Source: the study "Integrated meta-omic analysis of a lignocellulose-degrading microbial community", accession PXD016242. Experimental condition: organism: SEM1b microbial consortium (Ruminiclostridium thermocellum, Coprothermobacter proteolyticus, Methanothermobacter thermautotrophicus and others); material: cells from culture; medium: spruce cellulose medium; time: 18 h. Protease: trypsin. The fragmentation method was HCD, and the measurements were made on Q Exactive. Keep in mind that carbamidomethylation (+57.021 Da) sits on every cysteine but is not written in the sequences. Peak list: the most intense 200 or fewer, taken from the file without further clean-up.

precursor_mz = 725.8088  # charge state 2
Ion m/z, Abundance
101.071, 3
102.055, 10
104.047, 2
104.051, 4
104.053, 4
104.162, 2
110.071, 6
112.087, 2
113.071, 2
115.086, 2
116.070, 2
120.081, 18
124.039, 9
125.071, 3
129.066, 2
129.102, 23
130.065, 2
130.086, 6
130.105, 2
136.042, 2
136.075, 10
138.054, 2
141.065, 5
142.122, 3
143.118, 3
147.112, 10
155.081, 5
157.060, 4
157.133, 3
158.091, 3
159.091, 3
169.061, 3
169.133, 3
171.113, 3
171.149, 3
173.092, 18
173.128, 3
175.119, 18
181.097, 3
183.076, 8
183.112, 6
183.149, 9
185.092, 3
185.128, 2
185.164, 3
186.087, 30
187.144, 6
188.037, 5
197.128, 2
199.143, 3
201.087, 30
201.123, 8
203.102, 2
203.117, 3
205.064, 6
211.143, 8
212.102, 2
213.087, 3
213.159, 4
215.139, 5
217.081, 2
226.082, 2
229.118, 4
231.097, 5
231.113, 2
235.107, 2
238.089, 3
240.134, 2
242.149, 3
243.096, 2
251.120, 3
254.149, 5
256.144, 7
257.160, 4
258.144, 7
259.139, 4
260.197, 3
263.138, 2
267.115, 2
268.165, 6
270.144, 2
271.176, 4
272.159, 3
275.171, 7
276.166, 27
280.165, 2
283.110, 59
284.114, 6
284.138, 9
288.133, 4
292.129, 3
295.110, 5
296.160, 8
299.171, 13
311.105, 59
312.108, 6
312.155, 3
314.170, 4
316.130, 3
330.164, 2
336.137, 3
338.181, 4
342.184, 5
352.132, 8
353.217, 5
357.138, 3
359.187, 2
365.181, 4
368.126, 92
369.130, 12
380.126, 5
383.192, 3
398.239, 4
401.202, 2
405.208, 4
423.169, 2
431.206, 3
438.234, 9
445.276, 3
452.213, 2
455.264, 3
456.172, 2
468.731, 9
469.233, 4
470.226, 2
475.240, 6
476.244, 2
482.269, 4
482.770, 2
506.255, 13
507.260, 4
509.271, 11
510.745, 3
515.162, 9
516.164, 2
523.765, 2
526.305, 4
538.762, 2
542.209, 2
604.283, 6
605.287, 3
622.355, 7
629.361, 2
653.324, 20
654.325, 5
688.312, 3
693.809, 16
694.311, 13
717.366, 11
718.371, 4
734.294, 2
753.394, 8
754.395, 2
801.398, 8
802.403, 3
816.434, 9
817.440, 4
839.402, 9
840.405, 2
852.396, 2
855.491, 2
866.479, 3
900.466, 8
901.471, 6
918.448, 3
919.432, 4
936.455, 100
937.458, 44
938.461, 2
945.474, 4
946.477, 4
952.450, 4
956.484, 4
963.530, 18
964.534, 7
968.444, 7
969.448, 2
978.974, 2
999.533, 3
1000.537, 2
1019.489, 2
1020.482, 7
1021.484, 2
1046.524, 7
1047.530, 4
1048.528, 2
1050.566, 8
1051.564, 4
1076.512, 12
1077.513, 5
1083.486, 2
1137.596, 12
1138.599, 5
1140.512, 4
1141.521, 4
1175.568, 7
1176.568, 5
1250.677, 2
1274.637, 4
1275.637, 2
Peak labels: 175.119 -> y1 +R | 276.166 -> y2 +T | 405.208 -> y3 +E | 506.255 -> y4 +T | 653.324 -> y5 +F | 839.402 -> y6 +W | 936.455 -> y7 +P | 468.731 -> y7^2+ | 1083.486 -> y8 +M[+15.9949] | 1140.512 -> y9 +G | 311.105 -> b2 +M[+31.9898]F | 368.126 -> b3 +G | 515.162 -> b4 +M[+15.9949] | 158.091 -> y1-NH3 | 259.139 -> y2-NH3 | 918.448 -> y7-H2O | 919.432 -> y7-NH3 | 1019.489 -> y8-CH4SO | 1076.512 -> y9-CH4SO | 734.294 -> b6-CH4SO | 136.042 -> a1 | 283.110 -> a2 | 693.809 -> precursor-CH4SO^2+ | 203.102 -> int. TE-CO | 205.064 -> int. GM[+15.9949] | 213.087 -> int. TE-H2O | 231.097 -> int. TE | 256.144 -> int. PW-CO | 284.138 -> int. PW | 352.132 -> int. FGM[+15.9949] | 431.206 -> int. PWF | 102.055 -> immonium E | 104.053 -> immonium M | 112.087 -> immonium R-NH3 | 120.081 -> immonium F | 159.091 -> immonium W | 284.114 -> a2 isotope | 312.108 -> b2 isotope | 369.130 -> b3 isotope | 469.233 -> y7^2+ isotope | 507.260 -> y4 isotope | 516.164 -> b4 isotope | 654.325 -> y5 isotope | 694.311 -> precursor-CH4SO^2+ isotope | 840.405 -> y6 isotope | 937.458 -> y7 isotope | 938.461 -> y7 2nd isotope | 1077.513 -> y9-CH4SO isotope | 1141.521 -> y9 isotope
Call: M[+31.9898]FGM[+15.9949]PWFTETR (85%)
Mass error: -1.8 ppm | Cleavages seen: 9 of 10 | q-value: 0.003 | Order not fixed by the main ion series: M1-F2